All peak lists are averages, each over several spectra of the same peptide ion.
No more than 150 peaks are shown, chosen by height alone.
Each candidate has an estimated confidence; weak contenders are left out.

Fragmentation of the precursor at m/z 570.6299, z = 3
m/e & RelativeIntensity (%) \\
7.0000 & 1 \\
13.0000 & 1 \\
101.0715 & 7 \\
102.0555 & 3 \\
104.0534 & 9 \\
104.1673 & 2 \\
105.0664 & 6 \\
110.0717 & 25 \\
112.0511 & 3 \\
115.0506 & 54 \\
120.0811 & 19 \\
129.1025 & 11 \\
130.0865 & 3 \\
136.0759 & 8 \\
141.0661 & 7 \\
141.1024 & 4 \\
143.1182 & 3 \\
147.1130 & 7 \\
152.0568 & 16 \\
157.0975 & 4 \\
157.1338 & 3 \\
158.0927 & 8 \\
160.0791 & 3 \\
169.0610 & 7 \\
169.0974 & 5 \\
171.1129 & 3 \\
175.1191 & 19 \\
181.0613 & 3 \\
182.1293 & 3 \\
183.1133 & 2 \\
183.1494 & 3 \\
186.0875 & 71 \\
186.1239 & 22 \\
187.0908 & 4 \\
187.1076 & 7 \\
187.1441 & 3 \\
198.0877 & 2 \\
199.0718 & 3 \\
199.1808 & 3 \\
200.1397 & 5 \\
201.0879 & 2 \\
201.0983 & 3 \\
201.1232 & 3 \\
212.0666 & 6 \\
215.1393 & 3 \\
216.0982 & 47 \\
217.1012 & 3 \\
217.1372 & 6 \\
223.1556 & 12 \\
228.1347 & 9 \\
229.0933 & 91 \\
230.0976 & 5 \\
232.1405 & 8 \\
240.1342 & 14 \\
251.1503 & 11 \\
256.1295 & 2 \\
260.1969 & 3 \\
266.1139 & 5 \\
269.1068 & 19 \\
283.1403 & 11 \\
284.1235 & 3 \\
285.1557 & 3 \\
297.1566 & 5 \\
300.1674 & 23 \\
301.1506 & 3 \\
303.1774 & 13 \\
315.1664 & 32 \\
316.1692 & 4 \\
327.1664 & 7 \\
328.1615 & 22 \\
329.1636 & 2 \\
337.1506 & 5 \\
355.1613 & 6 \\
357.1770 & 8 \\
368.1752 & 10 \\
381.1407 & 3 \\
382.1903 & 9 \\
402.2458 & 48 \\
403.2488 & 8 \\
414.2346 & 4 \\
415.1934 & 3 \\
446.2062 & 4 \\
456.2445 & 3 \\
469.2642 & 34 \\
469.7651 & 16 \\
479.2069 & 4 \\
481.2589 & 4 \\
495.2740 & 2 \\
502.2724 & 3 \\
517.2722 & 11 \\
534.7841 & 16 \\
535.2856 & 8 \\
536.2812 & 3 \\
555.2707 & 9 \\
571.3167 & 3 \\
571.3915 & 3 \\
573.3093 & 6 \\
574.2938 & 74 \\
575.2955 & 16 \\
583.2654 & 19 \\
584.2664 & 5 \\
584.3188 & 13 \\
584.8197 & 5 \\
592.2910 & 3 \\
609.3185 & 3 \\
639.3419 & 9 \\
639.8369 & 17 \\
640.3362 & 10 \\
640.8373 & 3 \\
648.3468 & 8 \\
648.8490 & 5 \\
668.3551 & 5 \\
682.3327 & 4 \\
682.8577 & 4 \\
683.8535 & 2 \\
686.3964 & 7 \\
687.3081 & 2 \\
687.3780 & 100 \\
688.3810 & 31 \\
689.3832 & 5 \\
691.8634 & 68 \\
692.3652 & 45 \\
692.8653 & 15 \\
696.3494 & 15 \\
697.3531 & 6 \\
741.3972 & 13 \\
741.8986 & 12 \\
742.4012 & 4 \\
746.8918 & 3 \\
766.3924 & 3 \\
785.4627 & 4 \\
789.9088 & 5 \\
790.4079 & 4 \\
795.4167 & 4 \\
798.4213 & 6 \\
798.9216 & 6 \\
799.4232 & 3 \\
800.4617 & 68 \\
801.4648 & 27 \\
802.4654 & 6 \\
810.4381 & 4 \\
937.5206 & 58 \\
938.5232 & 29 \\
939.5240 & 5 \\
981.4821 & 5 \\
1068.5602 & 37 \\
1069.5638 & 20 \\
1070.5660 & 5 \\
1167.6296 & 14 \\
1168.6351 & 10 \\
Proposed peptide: [Carbamyl]-ANVSQVMHIIGDVAGR
Chance of being right: 99%
Competing matches: none
PTMs: carbamylation on the N-terminus
Theoretical neutral mass: 1708.8679 Da
Explained intensity: 77%
Cleavages seen: 15 of 15
What each peak is: 175.1191 y1; 232.1405 y2; 303.1774 y3; 402.2458 y4; 517.2722 y5; 574.2938 y6; 687.3780 y7; 800.4617 y8; 937.5206 y9; 469.2642 y9++; 1068.5602 y10; 534.7841 y10++; 1167.6296 y11; 584.3188 y11++; 648.3468 y12++; 691.8634 y13++; 741.3972 y14++; 798.4213 y15++; 115.0506 b1; 229.0933 b2; 328.1615 b3; 415.1934 b4; 158.0927 y1-NH3; 639.3419 y12-H2O++; 639.8369 y12-NH3++; 682.8577 y13-H2O++; 789.9088 y15-NH3++; 212.0666 b2-NH3; 201.0983 a2; 300.1674 a3; 143.1182 internal-IG-CO; 169.0974 internal-VS-H2O; 171.1129 internal-IG; 187.1076 internal-VS; 198.0877 internal-SQ-H2O; 200.1397 internal-QV-CO; 216.0982 internal-SQ; 223.1556 internal-HI-CO; 228.1347 internal-QV; 251.1503 internal-HI; 269.1068 internal-MH; 283.1403 internal-NVS-H2O; 297.1566 internal-VSQ-H2O; 301.1506 internal-NVS; 315.1664 internal-VSQ; 368.1752 internal-VMH; 382.1903 internal-MHI; 414.2346 internal-VSQV; 446.2062 internal-SQVM; 481.2589 internal-VMHI; 495.2740 internal-MHII; 101.0715 imm Q; 104.0534 imm M; 110.0717 imm H; 217.1012 internal-SQ 13C; 230.0976 b2 13C; 316.1692 internal-VSQ 13C; 329.1636 b3 13C; 403.2488 y4 13C; 469.7651 y9++ 13C; 535.2856 y10++ 13C; 575.2955 y6 13C; 584.8197 y11++ 13C; 640.3362 y12-NH3++ 13C; 640.8373 y12-NH3++ 13C2; 648.8490 y12++ 13C; 688.3810 y7 13C; 689.3832 y7 13C2; 692.3652 y13++ 13C; 692.8653 y13++ 13C2; 741.8986 y14++ 13C; 742.4012 y14++ 13C2; 790.4079 y15-NH3++ 13C; 798.9216 y15++ 13C; 799.4232 y15++ 13C2; 801.4648 y8 13C; 802.4654 y8 13C2; 938.5232 y9 13C; 939.5240 y9 13C2; 1069.5638 y10 13C; 1070.5660 y10 13C2; 1168.6351 y11 13C

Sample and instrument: Species sampled: Escherichia coli. Fragmentation mode: HCD.